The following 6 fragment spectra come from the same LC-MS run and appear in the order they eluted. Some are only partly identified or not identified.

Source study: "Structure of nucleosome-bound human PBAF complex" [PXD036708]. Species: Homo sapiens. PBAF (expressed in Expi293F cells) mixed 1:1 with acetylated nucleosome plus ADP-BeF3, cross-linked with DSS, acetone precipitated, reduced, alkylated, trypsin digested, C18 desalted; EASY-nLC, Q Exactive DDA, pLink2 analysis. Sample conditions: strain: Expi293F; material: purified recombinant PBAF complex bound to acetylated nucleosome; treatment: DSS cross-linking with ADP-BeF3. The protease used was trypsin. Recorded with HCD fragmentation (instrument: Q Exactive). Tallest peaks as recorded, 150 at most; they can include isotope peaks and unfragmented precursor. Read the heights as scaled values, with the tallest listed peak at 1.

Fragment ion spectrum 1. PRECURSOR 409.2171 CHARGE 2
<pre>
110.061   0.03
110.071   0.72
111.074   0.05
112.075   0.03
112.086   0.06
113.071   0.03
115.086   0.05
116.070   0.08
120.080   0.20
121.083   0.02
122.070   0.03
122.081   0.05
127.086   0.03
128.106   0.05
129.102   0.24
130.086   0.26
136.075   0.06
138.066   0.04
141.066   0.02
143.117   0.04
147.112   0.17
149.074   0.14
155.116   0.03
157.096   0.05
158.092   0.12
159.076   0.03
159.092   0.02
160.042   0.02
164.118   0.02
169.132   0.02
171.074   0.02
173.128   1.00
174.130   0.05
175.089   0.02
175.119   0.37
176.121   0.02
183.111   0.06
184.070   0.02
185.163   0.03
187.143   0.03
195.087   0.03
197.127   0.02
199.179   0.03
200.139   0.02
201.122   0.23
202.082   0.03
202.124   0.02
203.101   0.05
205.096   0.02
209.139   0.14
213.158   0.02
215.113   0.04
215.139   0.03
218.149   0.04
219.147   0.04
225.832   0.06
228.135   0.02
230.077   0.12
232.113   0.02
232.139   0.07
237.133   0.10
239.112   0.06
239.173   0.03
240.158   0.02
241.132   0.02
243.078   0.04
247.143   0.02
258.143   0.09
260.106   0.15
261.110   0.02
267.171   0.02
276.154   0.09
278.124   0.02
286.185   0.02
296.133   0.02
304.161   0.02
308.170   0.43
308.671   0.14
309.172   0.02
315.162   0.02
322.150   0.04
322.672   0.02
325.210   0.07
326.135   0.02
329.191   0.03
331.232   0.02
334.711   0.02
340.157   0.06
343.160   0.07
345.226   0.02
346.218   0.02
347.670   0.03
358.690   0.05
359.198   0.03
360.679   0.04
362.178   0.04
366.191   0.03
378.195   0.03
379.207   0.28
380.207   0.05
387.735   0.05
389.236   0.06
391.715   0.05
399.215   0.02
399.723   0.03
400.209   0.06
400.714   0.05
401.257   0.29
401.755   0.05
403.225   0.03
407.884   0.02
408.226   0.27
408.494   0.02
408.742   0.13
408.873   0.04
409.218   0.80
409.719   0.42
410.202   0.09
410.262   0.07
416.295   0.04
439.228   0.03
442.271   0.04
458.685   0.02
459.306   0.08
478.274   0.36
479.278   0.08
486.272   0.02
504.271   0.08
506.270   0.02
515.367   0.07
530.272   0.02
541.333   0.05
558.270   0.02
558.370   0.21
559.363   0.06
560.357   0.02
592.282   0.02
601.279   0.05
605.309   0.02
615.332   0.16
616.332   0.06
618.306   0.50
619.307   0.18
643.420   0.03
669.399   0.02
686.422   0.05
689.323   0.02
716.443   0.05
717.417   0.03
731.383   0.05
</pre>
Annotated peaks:
mz,ion
175.119,y_1
232.139,y_2
379.207,y_3
478.274,y_4
615.332,y_5
308.170,y_5^2+
358.690,y_6^2+
203.101,b_2
340.157,b_3
439.228,b_4
158.092,y_1-17
215.113,y_2-17
362.178,y_3-17
322.150,b_3-18
400.209,precursor-18^2+
409.218,precursor^2+
304.161,internal VFG
110.071,imm(H)
112.086,imm(R-17)
120.080,imm(F)
111.074,imm(H) isotope
121.083,imm(F) isotope
176.121,y_1 isotope
308.671,y_5^2+ isotope
309.172,y_5^2+ 2nd isotope
380.207,y_3 isotope
409.719,precursor^2+ isotope
479.278,y_4 isotope
616.332,y_5 isotope
Ranked matches: {"TTHVFGR": "99%"}
Backbone bonds with an ion: 6 of 6
Source protein: Histone acetyltransferase KAT2A (KAT2A, Q92830)
Stretches of unproven order: none

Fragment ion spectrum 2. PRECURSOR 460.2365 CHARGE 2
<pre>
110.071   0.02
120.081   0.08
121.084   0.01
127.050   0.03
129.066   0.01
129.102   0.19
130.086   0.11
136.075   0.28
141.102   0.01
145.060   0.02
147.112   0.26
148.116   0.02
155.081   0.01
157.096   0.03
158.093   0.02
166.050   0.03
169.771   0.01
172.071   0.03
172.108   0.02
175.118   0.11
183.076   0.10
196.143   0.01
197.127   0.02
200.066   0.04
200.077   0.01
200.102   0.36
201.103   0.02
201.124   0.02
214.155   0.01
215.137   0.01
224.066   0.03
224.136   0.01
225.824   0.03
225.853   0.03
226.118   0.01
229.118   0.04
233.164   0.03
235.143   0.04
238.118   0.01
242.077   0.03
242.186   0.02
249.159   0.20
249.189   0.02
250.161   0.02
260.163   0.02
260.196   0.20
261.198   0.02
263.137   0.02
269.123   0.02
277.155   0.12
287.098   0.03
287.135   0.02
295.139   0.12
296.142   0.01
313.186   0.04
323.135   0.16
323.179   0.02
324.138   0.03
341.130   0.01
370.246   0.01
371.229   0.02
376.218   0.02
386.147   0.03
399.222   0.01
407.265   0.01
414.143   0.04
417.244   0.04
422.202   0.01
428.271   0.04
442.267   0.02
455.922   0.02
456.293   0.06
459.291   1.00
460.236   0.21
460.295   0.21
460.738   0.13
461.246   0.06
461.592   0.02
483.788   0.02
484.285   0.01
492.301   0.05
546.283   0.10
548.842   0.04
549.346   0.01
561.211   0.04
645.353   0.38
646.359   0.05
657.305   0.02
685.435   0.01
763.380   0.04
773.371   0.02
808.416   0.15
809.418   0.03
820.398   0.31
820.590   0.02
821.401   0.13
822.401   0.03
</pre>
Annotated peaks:
mz,ion
147.112,y_1
260.196,y_2
407.265,y_3
763.380,y_6
820.398,y_7
157.096,b_2
414.143,b_4
773.371,b_7
130.086,y_1-17
242.186,y_2-18
129.102,a_2
226.118,a_3
386.147,a_4
460.236,precursor^2+
120.081,imm(F)
121.084,imm(F) isotope
148.116,y_1 isotope
261.198,y_2 isotope
460.738,precursor^2+ isotope
821.401,y_7 isotope
822.401,y_7 2nd isotope
Ranked matches: {"VGD(-18.01)C(+57.02)VFIK": "90%"}
Backbone bonds with an ion: 6 of 7
Source protein: Protein polybromo-1 (PBRM1, Q86U86)
Stretches of unproven order: D3-C4

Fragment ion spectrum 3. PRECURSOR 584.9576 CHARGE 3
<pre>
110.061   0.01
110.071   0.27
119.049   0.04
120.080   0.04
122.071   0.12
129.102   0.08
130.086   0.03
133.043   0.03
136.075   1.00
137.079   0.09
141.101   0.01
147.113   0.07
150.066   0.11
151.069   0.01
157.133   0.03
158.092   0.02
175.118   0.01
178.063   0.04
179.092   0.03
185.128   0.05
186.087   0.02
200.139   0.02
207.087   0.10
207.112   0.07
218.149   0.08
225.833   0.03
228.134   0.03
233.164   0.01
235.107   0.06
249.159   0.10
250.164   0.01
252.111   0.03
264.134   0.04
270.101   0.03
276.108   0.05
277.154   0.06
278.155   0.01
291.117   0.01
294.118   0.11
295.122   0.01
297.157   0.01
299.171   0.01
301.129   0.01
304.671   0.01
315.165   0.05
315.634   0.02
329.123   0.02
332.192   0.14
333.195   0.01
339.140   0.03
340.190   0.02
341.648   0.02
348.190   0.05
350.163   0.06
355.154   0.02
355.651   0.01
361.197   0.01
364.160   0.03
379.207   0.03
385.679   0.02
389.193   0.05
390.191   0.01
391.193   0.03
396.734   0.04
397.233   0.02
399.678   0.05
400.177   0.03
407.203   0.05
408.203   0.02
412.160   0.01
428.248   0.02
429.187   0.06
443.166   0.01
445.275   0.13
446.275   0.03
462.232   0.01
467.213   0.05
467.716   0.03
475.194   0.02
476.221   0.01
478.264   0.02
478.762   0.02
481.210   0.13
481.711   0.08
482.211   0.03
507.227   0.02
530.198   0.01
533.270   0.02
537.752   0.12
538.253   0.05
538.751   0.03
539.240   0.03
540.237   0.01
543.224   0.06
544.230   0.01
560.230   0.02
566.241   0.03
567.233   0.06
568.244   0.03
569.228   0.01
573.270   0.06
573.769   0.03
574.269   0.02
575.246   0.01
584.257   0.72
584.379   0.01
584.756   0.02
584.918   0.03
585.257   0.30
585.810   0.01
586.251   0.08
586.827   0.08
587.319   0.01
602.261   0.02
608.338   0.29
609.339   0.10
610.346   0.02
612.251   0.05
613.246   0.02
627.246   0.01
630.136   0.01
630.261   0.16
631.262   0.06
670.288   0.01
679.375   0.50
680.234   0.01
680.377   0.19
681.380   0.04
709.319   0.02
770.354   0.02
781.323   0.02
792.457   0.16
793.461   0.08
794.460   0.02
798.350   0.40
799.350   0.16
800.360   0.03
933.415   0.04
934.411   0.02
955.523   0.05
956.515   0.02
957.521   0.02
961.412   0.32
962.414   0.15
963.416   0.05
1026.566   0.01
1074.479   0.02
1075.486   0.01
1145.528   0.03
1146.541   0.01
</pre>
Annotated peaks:
mz,ion
147.113,y_1
218.149,y_2
332.192,y_3
445.275,y_4
608.338,y_5
304.671,y_5^2+
679.375,y_6
340.190,y_6^2+
792.457,y_7
396.734,y_7^2+
955.523,y_8
478.264,y_8^2+
1026.566,y_9
235.107,b_2
429.187,b_3
543.224,b_4
630.261,b_5
315.634,b_5^2+
364.160,b_6^2+
798.350,b_7
399.678,b_7^2+
961.412,b_8
481.210,b_8^2+
537.752,b_9^2+
1145.528,b_10
573.270,b_10^2+
129.102,y_1-18
130.086,y_1-17
200.139,y_2-18
315.165,y_3-17
428.248,y_4-17
612.251,b_5-18
355.154,b_6-18^2+
781.323,b_7-17
207.112,a_2
770.354,a_7
933.415,a_8
157.133,internal LA-28
158.092,internal NA-28
185.128,internal LA
186.087,internal NA
228.134,internal IN
249.159,internal YL-28
277.154,internal YL
299.171,internal INA
348.190,internal AYL
462.232,internal AYIN
110.071,imm(H)
136.075,imm(Y)
137.079,imm(Y) isotope
250.164,internal YL-28 isotope
278.155,internal YL isotope
333.195,y_3 isotope
397.233,y_7^2+ isotope
400.177,b_7^2+ isotope
446.275,y_4 isotope
478.762,y_8^2+ isotope
481.711,b_8^2+ isotope
482.211,b_8^2+ 2nd isotope
538.253,b_9^2+ isotope
538.751,b_9^2+ 2nd isotope
544.230,b_4 isotope
573.769,b_10^2+ isotope
574.269,b_10^2+ 2nd isotope
609.339,y_5 isotope
610.346,y_5 2nd isotope
631.262,b_5 isotope
680.377,y_6 isotope
681.380,y_6 2nd isotope
793.461,y_7 isotope
794.460,y_7 2nd isotope
799.350,b_7 isotope
800.360,b_7 2nd isotope
934.411,a_8 isotope
962.414,b_8 isotope
963.416,b_8 2nd isotope
1146.541,b_10 isotope
Ranked matches: {"AYH(+57.02)NSPAYLAYINAK": "65%", "(+57.02)-AYHNSPAYLAYINAK": "10%", "something else": "25%"}

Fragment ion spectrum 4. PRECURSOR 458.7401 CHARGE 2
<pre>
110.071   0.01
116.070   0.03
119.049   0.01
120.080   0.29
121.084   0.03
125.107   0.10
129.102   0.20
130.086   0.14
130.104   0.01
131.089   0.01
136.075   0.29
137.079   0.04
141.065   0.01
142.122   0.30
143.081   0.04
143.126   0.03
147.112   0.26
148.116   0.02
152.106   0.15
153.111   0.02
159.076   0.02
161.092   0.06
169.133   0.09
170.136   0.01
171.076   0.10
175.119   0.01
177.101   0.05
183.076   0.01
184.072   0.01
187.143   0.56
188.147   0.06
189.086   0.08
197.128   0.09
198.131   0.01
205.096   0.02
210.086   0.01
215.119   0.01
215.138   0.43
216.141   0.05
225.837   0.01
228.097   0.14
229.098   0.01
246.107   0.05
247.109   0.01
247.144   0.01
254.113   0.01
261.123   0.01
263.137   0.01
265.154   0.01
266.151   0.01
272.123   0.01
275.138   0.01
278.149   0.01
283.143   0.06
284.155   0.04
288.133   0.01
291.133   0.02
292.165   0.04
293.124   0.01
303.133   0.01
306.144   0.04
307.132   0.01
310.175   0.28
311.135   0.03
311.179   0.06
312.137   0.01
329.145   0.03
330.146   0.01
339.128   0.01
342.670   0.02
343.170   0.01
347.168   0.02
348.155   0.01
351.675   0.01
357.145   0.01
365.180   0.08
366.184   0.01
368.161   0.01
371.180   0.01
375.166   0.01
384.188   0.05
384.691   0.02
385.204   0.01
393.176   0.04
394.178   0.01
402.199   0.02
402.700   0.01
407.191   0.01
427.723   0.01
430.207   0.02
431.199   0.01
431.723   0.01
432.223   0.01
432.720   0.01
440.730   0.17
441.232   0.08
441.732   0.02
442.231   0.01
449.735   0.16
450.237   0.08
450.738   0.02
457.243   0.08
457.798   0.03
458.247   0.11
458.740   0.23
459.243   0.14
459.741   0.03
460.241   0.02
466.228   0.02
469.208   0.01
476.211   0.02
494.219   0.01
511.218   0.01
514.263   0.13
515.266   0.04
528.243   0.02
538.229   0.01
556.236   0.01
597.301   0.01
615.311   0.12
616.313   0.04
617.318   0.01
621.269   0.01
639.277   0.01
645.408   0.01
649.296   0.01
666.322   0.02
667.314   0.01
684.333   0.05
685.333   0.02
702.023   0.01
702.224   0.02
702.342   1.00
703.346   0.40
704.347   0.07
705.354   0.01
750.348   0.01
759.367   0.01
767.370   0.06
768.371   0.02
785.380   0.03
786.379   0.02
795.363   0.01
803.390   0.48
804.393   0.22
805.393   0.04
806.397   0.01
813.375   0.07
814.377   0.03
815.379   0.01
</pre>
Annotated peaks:
mz,ion
147.112,y_1
310.175,y_2
514.263,y_4
615.311,y_5
702.342,y_6
351.675,y_6^2+
803.390,y_7
402.199,y_7^2+
215.138,b_2
129.102,y_1-18
130.086,y_1-17
292.165,y_2-18
597.301,y_5-18
684.333,y_6-18
342.670,y_6-18^2+
785.380,y_7-18
197.128,b_2-18
385.204,b_4-18
187.143,a_2
449.735,precursor-18^2+
458.740,precursor^2+
141.065,internal TG-18
159.076,internal TG
161.092,internal TS-28
171.076,internal TS-18
177.101,internal GF-28
189.086,internal TS
205.096,internal GF
228.097,internal STG-18
246.107,internal STG
288.133,internal TGF-18
306.144,internal TGF
368.161,internal GFY
393.176,internal STGF
469.208,internal TGFY
120.080,imm(F)
136.075,imm(Y)
121.084,imm(F) isotope
130.104,y_1-18 isotope
131.089,y_1-17 isotope
137.079,imm(Y) isotope
148.116,y_1 isotope
188.147,a_2 isotope
198.131,b_2-18 isotope
216.141,b_2 isotope
229.098,internal STG-18 isotope
247.109,internal STG isotope
311.179,y_2 isotope
343.170,y_6-18^2+ isotope
394.178,internal STGF isotope
402.700,y_7^2+ isotope
450.237,precursor-18^2+ isotope
450.738,precursor-18^2+ 2nd isotope
459.243,precursor^2+ isotope
459.741,precursor^2+ 2nd isotope
460.241,precursor^2+ 3rd isotope
515.266,y_4 isotope
616.313,y_5 isotope
617.318,y_5 2nd isotope
685.333,y_6-18 isotope
703.346,y_6 isotope
704.347,y_6 2nd isotope
705.354,y_6 3rd isotope
786.379,y_7-18 isotope
804.393,y_7 isotope
805.393,y_7 2nd isotope
806.397,y_7 3rd isotope
Ranked matches: {"LTSTGFYK": "99%"}
Backbone bonds with an ion: 6 of 7
Source protein: AT-rich interactive domain-containing protein 2 (ARID2, Q68CP9)
Stretches of unproven order: G5-F6

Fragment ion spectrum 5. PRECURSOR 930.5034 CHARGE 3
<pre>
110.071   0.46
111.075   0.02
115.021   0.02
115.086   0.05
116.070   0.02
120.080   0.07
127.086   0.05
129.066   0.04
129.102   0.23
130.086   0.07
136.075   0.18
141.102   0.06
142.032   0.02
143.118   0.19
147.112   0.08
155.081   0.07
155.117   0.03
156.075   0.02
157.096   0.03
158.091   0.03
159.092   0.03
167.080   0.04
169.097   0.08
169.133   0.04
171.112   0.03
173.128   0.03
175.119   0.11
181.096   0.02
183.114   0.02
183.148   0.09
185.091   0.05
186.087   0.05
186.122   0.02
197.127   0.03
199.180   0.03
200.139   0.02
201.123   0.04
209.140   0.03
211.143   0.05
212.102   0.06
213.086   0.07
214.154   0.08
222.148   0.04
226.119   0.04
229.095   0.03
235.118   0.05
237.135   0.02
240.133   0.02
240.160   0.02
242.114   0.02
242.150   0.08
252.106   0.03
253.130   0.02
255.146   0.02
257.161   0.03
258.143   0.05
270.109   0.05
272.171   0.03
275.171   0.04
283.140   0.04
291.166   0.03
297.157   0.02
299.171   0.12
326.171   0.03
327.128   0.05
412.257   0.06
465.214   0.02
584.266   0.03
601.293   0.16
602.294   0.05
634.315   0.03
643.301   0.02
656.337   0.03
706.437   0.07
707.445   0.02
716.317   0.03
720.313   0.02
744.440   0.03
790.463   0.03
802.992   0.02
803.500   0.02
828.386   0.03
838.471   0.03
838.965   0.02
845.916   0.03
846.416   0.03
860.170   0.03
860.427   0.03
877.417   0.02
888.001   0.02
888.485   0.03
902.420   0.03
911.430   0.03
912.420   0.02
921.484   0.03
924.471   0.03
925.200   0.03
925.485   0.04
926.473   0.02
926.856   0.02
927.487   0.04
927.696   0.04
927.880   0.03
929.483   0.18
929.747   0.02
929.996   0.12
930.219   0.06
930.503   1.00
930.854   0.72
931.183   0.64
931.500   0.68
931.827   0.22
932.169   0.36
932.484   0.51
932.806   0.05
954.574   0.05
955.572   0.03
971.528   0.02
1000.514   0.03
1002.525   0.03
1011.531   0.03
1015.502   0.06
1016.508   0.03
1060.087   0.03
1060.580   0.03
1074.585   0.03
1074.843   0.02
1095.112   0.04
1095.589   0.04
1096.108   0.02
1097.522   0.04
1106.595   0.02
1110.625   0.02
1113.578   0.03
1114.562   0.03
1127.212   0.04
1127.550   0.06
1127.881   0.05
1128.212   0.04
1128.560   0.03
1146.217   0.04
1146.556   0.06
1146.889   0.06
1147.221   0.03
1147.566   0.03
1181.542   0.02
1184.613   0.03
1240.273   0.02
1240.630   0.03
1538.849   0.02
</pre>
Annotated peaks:
mz,ion
147.112,y_1
275.171,y_2
601.293,y_5
716.317,y_6
902.420,y_8
1015.502,y_9
1114.562,y_10
1000.514,y_18^2+
171.112,b_1
242.150,b_2
299.171,b_3
412.257,b_4
790.463,b_7
1002.525,b_9
1538.849,b_14
838.471,b_15^2+
888.001,b_16^2+
1095.112,b_20^2+
129.102,y_1-18
130.086,y_1-17
257.161,y_2-18
258.143,y_2-17
584.266,y_5-17
143.118,a_1
214.154,a_2
930.503,precursor^3+
326.171,internal DPI
327.128,internal DPN
110.071,imm(H)
111.075,imm(H) isotope
602.294,y_5 isotope
1016.508,y_9 isotope
Ranked matches: {"(+57.02)-LAGLLQHPDPIVINHVISVDPNDQK": "85%", "something else": "15%"}
Backbone bonds with an ion: 14 of 24
Source protein: SWI/SNF-related matrix-associated actin-dependent regulator of chromatin subfamily D member 2 (SMARCD2, Q92925)
Stretches of unproven order: L5-H7, P8-D9, P10-N14, S18-V19, P21-D23

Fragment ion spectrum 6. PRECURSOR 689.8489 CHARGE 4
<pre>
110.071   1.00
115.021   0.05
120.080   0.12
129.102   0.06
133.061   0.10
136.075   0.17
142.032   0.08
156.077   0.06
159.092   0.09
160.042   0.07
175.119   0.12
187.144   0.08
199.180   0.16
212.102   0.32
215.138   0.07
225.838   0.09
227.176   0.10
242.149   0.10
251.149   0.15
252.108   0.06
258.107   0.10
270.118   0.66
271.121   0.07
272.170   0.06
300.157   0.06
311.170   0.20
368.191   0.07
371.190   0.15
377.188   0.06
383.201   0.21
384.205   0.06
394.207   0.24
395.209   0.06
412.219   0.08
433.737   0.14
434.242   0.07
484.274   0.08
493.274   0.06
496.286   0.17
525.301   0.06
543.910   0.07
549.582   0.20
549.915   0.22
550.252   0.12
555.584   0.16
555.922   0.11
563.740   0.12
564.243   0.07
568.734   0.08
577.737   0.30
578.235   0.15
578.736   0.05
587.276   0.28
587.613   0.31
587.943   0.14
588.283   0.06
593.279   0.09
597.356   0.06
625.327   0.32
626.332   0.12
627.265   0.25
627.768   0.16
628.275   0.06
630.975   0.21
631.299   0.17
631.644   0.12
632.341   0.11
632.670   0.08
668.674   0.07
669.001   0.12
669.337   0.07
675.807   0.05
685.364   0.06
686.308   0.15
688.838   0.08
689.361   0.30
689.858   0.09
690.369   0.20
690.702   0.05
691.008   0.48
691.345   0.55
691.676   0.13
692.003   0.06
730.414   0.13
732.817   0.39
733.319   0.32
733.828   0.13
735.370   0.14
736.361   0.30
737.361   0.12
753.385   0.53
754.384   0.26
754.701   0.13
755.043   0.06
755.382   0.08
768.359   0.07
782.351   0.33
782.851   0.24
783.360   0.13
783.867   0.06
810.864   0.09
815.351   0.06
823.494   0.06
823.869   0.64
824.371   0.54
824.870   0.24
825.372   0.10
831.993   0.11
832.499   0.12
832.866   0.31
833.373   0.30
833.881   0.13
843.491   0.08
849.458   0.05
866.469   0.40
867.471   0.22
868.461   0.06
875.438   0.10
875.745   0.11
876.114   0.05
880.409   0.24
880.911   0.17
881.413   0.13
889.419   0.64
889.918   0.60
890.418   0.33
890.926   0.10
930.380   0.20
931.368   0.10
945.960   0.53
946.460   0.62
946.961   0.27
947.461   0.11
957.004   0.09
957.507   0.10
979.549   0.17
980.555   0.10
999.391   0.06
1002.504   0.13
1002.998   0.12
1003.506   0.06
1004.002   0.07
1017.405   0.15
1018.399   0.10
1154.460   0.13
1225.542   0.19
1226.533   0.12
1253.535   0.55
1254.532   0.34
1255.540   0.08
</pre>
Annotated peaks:
mz,ion
133.061,y_1
270.118,y_2
383.201,y_3
496.286,y_4
625.327,y_5
753.385,y_6
866.469,y_7
433.737,y_7^2+
979.549,y_8
686.308,b_6
815.351,b_7
930.380,b_8
1017.405,b_9
1154.460,b_10
577.737,b_10^2+
1253.535,b_11
627.265,b_11^2+
675.807,b_12^2+
732.817,b_13^2+
782.351,b_14^2+
832.866,b_15^2+
555.584,b_15^3+
889.419,b_16^2+
593.279,b_16^3+
945.960,b_17^2+
630.975,b_17^3+
1002.504,b_18^2+
668.674,b_18^3+
875.438,b_23^3+
252.108,y_2-18
735.370,y_6-18
736.361,y_6-17
368.191,b_3-17
999.391,b_9-18
568.734,b_10-18^2+
823.869,b_15-18^2+
880.409,b_16-18^2+
1225.542,a_11
187.144,internal TL-28
199.180,internal LL-28
212.102,internal PN
215.138,internal TL
227.176,internal LL
242.149,internal IQ
251.149,internal IH
258.107,internal QE
300.157,internal LEG
311.170,internal VPN
371.190,internal IQE
412.219,internal PNVT
484.274,internal LIQE
493.274,internal ELIH
525.301,internal PNVTL
110.071,imm(H)
271.121,y_2 isotope
384.205,y_3 isotope
434.242,y_7^2+ isotope
555.922,b_15^3+ isotope
578.235,b_10^2+ isotope
578.736,b_10^2+ 2nd isotope
626.332,y_5 isotope
627.768,b_11^2+ isotope
628.275,b_11^2+ 2nd isotope
733.319,b_13^2+ isotope
737.361,y_6-17 isotope
754.384,y_6 isotope
755.382,y_6 2nd isotope
782.851,b_14^2+ isotope
783.360,b_14^2+ 2nd isotope
783.867,b_14^2+ 3rd isotope
824.371,b_15-18^2+ isotope
824.870,b_15-18^2+ 2nd isotope
825.372,b_15-18^2+ 3rd isotope
833.373,b_15^2+ isotope
833.881,b_15^2+ 2nd isotope
867.471,y_7 isotope
880.911,b_16-18^2+ isotope
881.413,b_16-18^2+ 2nd isotope
889.918,b_16^2+ isotope
890.418,b_16^2+ 2nd isotope
890.926,b_16^2+ 3rd isotope
946.460,b_17^2+ isotope
946.961,b_17^2+ 2nd isotope
947.461,b_17^2+ 3rd isotope
980.555,y_8 isotope
1002.998,b_18^2+ isotope
1003.506,b_18^2+ 2nd isotope
1004.002,b_18^2+ 3rd isotope
1254.532,b_11 isotope
1255.540,b_11 2nd isotope
Ranked matches: {"RDLEGDEDSHVPNVTLLIQELIHN": "99%"}
Backbone bonds with an ion: 18 of 23
Source protein: Protein polybromo-1 (PBRM1, Q86U86)
Stretches of unproven order: R1-D6